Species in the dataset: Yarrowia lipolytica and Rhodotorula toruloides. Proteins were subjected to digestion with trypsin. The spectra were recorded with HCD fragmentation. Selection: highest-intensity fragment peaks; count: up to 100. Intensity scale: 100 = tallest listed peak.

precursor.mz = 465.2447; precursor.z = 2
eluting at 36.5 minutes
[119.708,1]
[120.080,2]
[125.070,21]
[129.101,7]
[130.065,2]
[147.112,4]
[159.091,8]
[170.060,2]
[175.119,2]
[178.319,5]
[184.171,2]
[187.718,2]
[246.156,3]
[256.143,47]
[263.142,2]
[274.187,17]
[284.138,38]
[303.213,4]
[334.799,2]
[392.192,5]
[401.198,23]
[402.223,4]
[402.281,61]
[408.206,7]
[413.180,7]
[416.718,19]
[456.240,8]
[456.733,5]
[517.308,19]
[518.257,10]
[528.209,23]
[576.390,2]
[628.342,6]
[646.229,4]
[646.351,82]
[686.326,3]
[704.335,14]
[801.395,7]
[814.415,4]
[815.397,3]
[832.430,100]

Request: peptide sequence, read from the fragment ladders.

The precursor m/z of 465.2447 at charge 2+ translates to a neutral mass of 928.475 Da.

y ladder from the C-terminus, baseline water + proton = 19.018:
y1 147.112: +128.094 = K
y2 303.213: +156.101 = R
y3 402.281: +99.068 = V
y4 517.308: +115.027 = D
y5 646.351: +129.043 = E
y6 832.430: +186.079 = W
Subtracting the last y ion from MH+: 97.05 = P

b ions: N-terminus first, starting mass one proton (1.007):
b2 284.138: +283.131 = a gap that fits P + W (order open)
b3 413.180: +129.042 = E
b4 528.209: +115.029 = D
From the last b ion to the whole peptide (MH+, less water): 383.26 = a stretch of undetermined residues

The matched sequence, PWEDVRK, has a theoretical mass of 928.477 Da.

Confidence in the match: near certain, 99%
Peaks accounted for: 832.430 (y6) | 646.351 (y5) | 402.281 (y3) | 256.143 (a2) | 284.138 (b2) | 528.209 (b4) | 416.718 (y6(2+)) | 517.308 (y4) | 456.240 (parent-18(2+)) | 159.091 (immonium W) | 129.101 (y1-18) | 413.180 (b3) | 408.206 (y6-17(2+)) | 628.342 (y5-18) | 392.192 (b6(2+)) | 456.733 (parent-17(2+)) | 814.415 (y6-18) | 303.213 (y2) | 147.112 (y1) | 815.397 (y6-17)